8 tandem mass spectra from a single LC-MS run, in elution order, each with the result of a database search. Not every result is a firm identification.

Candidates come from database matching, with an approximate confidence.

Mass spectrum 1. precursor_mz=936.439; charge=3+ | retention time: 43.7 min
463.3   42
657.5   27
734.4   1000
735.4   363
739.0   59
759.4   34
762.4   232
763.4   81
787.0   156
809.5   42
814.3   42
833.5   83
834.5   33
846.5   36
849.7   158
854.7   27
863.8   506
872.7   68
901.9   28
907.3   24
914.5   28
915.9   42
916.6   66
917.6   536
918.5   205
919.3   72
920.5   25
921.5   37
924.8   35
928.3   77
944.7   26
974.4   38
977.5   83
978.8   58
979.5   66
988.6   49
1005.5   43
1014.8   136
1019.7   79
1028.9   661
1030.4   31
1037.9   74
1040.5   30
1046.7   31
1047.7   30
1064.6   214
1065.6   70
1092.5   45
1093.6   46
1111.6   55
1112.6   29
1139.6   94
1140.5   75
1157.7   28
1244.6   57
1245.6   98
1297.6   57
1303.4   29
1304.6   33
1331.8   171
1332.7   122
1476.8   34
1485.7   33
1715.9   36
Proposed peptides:
1. (tmt)-SPSEESAPTT(fo)SPESVSGSVPSSGSSGR (prob. 35%)
2. (tmt)-SPSEESAPT(fo)TSPESVSGSVPSSGSSGR (prob. 35%)
3. (tmt)-SPSEESAPTTS(fo)PESVSGSVPSSGSSGR (prob. 15%)
Interpreted peaks under the best match: 463.3 is y(5); 734.4 is y(8); 735.4 is y(8) 13C; 739.0 is y(16)++; 759.4 is b(5); 833.5 is y(9); 834.5 is y(9) 13C; 846.5 is b(6); 863.8 is b(15)-H2O++; 872.7 is b(15)++; 917.6 is b(7); 918.5 is b(7) 13C; 944.7 is b(17)++; 977.5 is y(11); 1014.8 is b(8); 1028.9 is b(19)-H2O++; 1046.7 is y(12)-H2O; 1064.6 is y(12); 1065.6 is y(12) 13C; 1244.6 is b(10); 1331.8 is b(11); 1332.7 is b(11) 13C; 1476.8 is y(16)

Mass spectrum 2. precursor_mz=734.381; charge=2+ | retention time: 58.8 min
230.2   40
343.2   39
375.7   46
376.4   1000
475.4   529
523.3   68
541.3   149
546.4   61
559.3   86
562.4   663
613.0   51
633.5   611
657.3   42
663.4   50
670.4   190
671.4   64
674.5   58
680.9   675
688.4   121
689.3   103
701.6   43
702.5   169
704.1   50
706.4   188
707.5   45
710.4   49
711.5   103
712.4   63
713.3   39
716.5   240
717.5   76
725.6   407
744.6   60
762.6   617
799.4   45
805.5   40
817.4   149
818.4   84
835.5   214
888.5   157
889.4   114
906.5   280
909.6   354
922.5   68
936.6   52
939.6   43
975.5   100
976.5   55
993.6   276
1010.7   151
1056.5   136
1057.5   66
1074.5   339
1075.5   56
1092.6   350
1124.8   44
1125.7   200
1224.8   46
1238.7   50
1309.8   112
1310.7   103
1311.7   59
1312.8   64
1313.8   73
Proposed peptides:
1. ENVDTFEASVK(tmt) (prob. 99%)
Interpreted peaks: 343.2 is b(3); 376.4 is y(1); 475.4 is y(2); 541.3 is b(5)-H2O; 559.3 is b(5); 562.4 is y(3); 613.0 is y(9)++; 633.5 is y(4); 688.4 is b(6)-H2O; 706.4 is b(6); 707.5 is b(6) 13C; 725.6 is parent-H2O++; 744.6 is y(5)-H2O; 762.6 is y(5); 817.4 is b(7)-H2O; 835.5 is b(7); 888.5 is b(8)-H2O; 906.5 is b(8); 909.6 is y(6); 975.5 is b(9)-H2O; 993.6 is b(9); 1010.7 is y(7); 1074.5 is b(10)-H2O; 1092.6 is b(10); 1125.7 is y(8); 1224.8 is y(9)

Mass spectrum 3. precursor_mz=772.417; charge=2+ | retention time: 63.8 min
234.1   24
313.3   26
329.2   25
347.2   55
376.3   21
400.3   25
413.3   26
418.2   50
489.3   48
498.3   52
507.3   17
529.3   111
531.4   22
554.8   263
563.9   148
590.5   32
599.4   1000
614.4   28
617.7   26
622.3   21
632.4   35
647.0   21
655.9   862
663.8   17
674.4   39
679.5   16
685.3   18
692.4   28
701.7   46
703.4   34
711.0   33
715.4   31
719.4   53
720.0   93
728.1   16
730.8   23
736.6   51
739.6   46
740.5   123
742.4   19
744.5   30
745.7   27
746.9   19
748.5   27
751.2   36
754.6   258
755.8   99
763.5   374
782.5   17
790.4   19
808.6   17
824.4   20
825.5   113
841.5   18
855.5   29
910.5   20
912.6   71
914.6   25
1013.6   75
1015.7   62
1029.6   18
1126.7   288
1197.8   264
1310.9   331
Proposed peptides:
1. (tmt)-GAGNPQASTLALQS (prob. 99%)
Interpreted peaks: 234.1 is y(2); 329.2 is y(3)-H2O; 347.2 is y(3); 400.3 is y(4)-H2O; 418.2 is y(4); 529.3 is b(4); 531.4 is y(5); 614.4 is y(6)-H2O; 632.4 is y(6); 754.6 is b(6); 763.5 is parent-H2O++; 825.5 is b(7); 912.6 is b(8); 1013.6 is b(9); 1015.7 is y(10); 1126.7 is b(10); 1197.8 is b(11); 1310.9 is b(12)

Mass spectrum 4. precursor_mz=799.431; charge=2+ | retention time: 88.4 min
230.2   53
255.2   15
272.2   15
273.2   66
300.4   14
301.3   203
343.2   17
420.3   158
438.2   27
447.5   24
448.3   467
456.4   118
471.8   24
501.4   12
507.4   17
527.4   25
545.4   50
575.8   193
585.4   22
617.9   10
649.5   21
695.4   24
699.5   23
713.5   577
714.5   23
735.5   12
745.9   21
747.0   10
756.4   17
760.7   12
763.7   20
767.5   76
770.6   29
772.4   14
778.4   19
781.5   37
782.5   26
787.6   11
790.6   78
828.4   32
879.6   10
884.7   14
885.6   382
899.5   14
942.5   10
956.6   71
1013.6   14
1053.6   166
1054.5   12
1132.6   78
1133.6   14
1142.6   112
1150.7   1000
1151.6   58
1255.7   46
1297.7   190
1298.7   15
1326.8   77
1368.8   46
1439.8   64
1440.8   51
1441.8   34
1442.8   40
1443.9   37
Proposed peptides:
1. (tmt)-AFPPGADGAELAPR (prob. 99%)
Interpreted peaks: 273.2 is a(1); 301.3 is b(1); 420.3 is a(2); 448.3 is b(2); 456.4 is y(4); 545.4 is b(3); 575.8 is y(12)++; 585.4 is y(5); 649.5 is y(13)++; 695.4 is y(7)-H2O; 699.5 is b(5); 713.5 is y(7); 714.5 is y(7) 13C; 770.6 is b(6); 790.6 is parent-H2O++; 828.4 is y(8); 885.6 is b(7); 942.5 is b(8); 956.6 is y(10); 1013.6 is b(9); 1053.6 is y(11); 1054.5 is y(11) 13C; 1132.6 is y(12)-H2O; 1142.6 is b(10); 1150.7 is y(12); 1151.6 is y(12) 13C; 1255.7 is b(11); 1297.7 is y(13); 1326.8 is b(12)

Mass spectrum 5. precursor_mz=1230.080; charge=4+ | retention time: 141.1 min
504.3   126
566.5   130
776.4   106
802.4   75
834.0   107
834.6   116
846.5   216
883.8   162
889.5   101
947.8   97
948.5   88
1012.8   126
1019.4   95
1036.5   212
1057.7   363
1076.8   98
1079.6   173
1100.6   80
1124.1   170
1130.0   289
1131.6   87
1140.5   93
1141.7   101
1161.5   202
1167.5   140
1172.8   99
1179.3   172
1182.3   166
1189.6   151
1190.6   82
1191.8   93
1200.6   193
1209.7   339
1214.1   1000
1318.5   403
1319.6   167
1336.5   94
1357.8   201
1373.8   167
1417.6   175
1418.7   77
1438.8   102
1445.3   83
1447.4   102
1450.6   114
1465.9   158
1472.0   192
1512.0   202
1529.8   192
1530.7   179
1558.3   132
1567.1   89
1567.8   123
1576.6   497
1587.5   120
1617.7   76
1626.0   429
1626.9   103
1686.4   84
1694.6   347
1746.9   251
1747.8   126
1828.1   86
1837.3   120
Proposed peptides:
1. (tmt)-M(ox)ENGVLGNALEGVHVEEEEGEK(tmt)TEDESLVENNDNIDEEAR as its M+1 isotope (prob. 98%)
Interpreted peaks: 504.3 is y(4); 776.4 is b(5); 834.0 is b(14)++; 846.5 is y(7); 883.8 is b(15)++; 889.5 is b(6); 1012.8 is b(17)++; 1019.4 is b(24)+++; 1057.7 is b(25)+++; 1130.0 is y(27)+++ or b(27)+++; 1131.6 is b(9); 1141.7 is b(19)++; 1167.5 is b(28)+++; 1189.6 is y(10); 1190.6 is y(10) 13C; 1318.5 is y(11); 1319.6 is y(11) 13C; 1357.8 is b(33)+++; 1373.8 is b(11); 1417.6 is y(12); 1418.7 is y(12) 13C; 1447.4 is y(23)++; 1472.0 is b(36)+++; 1512.0 is y(24)++; 1529.8 is b(13); 1576.6 is y(25)++; 1617.7 is y(14); 1626.0 is y(26)++; 1694.6 is y(27)++; 1746.9 is y(15); 1747.8 is y(15) 13C; 1837.3 is y(30)++

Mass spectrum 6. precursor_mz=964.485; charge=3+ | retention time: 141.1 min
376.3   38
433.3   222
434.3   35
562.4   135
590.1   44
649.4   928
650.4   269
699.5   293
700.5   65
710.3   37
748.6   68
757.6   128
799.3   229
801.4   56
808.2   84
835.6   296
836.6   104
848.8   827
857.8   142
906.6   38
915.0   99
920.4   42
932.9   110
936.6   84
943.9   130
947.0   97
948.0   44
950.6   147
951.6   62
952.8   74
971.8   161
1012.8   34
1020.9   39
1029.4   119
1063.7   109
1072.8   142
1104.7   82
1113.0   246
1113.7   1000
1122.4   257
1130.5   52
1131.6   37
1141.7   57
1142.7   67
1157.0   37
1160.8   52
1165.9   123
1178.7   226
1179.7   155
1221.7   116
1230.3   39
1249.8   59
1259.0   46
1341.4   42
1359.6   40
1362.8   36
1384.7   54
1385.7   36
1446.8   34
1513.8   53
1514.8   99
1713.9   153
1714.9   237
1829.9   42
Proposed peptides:
1. (tmt)-LENLPDTEDQETVDIN(deam)SVSEGK(tmt) (prob. 98%)
Interpreted peaks: 376.3 is y(1); 433.3 is y(2); 434.3 is y(2) 13C; 562.4 is y(3); 590.1 is y(9)++; 649.4 is y(4); 650.4 is y(4) 13C; 699.5 is b(4); 700.5 is b(4) 13C; 757.6 is b(11)++; 808.2 is b(12)++; 835.6 is y(6); 836.6 is y(6) 13C; 848.8 is b(13)-H2O++; 857.8 is b(13)++; 915.0 is b(14)++; 950.6 is y(7); 951.6 is y(7) 13C; 971.8 is b(15)++; 1012.8 is b(7); 1029.4 is b(16)++; 1063.7 is y(8) or b(17)-H2O++; 1072.8 is b(17)++; 1122.4 is b(18)++; 1141.7 is b(8); 1160.8 is y(9)-H2O; 1165.9 is b(19)++; 1178.7 is y(9); 1179.7 is y(9) 13C; 1230.3 is b(20)++; 1249.8 is b(21)-H2O++; 1384.7 is b(10); 1385.7 is b(10) 13C; 1513.8 is b(11); 1713.9 is b(13)

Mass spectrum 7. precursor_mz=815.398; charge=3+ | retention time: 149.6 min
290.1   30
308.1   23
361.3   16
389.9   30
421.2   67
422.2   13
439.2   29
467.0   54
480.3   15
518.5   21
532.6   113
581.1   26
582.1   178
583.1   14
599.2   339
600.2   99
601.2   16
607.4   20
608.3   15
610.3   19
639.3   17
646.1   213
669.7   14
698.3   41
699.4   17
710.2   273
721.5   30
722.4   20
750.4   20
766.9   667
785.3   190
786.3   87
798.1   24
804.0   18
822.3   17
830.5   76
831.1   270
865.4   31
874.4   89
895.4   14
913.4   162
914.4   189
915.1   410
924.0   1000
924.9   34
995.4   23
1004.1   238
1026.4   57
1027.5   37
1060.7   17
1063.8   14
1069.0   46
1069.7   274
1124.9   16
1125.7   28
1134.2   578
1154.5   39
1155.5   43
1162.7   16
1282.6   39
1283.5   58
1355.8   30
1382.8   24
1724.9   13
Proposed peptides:
1. (tmt)-IHQIGPGMVQQIQSVC(cam)MEC(cam) (prob. 99%)
Interpreted peaks: 290.1 is y(2)-H2O; 308.1 is y(2); 389.9 is b(5)++; 421.2 is y(3)-H2O; 422.2 is y(3)-H2O 13C; 439.2 is y(3); 467.0 is b(7)++; 480.3 is b(2); 532.6 is b(8)++; 581.1 is y(4)-H2O; 582.1 is b(9)++; 599.2 is y(4); 600.2 is y(4) 13C; 646.1 is b(10)++; 698.3 is y(5); 699.4 is y(5) 13C; 710.2 is b(11)++; 721.5 is b(4); 766.9 is b(12)++; 785.3 is y(6); 786.3 is y(6) 13C; 830.5 is b(13)++; 874.4 is b(14)++; 913.4 is y(7); 914.4 is b(7)-H2O or b(15)-H2O++; 924.0 is b(15)++; 1026.4 is y(8); 1027.5 is y(8) 13C; 1069.0 is b(17)++; 1154.5 is y(9); 1162.7 is b(9); 1282.6 is y(10)

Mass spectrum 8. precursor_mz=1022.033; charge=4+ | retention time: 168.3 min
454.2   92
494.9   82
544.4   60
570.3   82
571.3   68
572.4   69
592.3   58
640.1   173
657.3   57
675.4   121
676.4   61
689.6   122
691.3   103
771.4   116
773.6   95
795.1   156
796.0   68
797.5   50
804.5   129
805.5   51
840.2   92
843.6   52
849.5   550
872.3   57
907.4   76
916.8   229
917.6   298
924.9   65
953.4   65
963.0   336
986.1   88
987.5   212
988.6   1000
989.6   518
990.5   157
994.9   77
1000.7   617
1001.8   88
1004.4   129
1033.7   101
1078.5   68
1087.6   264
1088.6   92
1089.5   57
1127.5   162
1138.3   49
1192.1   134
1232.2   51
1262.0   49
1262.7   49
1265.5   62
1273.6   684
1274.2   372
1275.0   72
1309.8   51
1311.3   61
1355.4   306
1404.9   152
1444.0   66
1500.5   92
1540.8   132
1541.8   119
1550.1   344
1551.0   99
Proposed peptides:
1. (tmt)-DSQN(deam)GAIAPGHVSVIRPPQNLYPENIVPSFSPGPSGR (prob. 85%)
2. (tmt)-DSQ(deam)NGAIAPGHVSVIRPPQNLYPENIVPSFSPGPSGR (prob. 5%)
Interpreted peaks under the best match: 494.9 is y(10)++; 544.4 is y(11)++; 570.3 is y(6); 640.1 is b(11)++; 675.4 is b(4); 676.4 is b(4) 13C; 689.6 is b(12)++; 795.1 is b(21)+++; 804.5 is y(8); 805.5 is y(8) 13C; 849.5 is b(22)+++; 987.5 is b(8); 988.6 is y(10); 989.6 is y(10) 13C; 1033.7 is y(29)+++ or b(27)+++; 1087.6 is y(11); 1088.6 is y(11) 13C; 1127.5 is y(21)++; 1192.1 is b(21)++; 1262.0 is y(23)++; 1273.6 is b(22)++; 1311.3 is y(24)++; 1540.8 is y(15); 1541.8 is y(15) 13C; 1550.1 is y(29)++

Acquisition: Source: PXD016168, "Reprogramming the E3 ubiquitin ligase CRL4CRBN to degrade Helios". In terms of species, the sample is from Homo sapiens. Sample details: run type: fraction series; strain: Jurkat; material: cells; health: T-cell acute lymphoblastic leukemia cell line; time: 4 hours; tmt channels: vehicle (DMSO) x3, ALV1 1 µM, ALV2 1 µM; fraction: 14. Proteins were digested with trypsin. Precursors were fragmented using CID; instrument: Orbitrap Fusion Lumos. Fragments were measured at unit resolution, so match them within 0.5 m/z.